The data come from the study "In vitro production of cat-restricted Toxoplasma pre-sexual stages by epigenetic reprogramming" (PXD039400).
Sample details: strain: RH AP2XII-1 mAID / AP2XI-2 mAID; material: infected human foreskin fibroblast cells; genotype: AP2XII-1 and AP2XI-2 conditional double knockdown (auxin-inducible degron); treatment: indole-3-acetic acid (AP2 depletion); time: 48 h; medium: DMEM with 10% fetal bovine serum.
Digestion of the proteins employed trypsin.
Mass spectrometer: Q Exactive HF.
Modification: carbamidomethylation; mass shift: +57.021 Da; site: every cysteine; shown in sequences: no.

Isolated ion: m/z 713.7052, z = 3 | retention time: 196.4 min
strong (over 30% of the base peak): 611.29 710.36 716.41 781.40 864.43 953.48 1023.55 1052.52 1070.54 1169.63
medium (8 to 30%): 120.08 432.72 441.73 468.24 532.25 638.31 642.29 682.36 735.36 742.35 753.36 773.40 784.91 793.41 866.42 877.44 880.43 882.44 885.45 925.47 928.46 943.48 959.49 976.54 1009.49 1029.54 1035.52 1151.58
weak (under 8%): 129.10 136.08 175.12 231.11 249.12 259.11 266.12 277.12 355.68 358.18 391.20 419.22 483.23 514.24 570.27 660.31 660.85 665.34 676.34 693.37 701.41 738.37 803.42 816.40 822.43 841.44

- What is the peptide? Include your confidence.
  * RNPDAGVATAVQSVIQHQTF (secure, 99%)

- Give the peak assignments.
  120.08  immonium F
249.12  y2-H2O
266.12  int. QH
355.68  b7^2
391.20  b8^2
432.72  b9-H2O^2
441.73  b9^2
468.24  b10-H2O^2
483.23  b4
514.24  y4-H2O
532.25  y4
611.29  b6
642.29  y5-H2O
660.31  y5
710.36  b7
773.40  y6
781.40  b8
784.91  y15-NH3^2
793.41  y15^2
864.43  b9-H2O
877.44  y17-H2O^2
882.44  b9
953.48  b10
959.49  y8
1035.52  b11-NH3
1070.54  y9-NH3

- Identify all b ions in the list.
  b4, b6, b7, b8, b9 and b10.

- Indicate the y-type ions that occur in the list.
  y4, y5, y6, y8 and y15.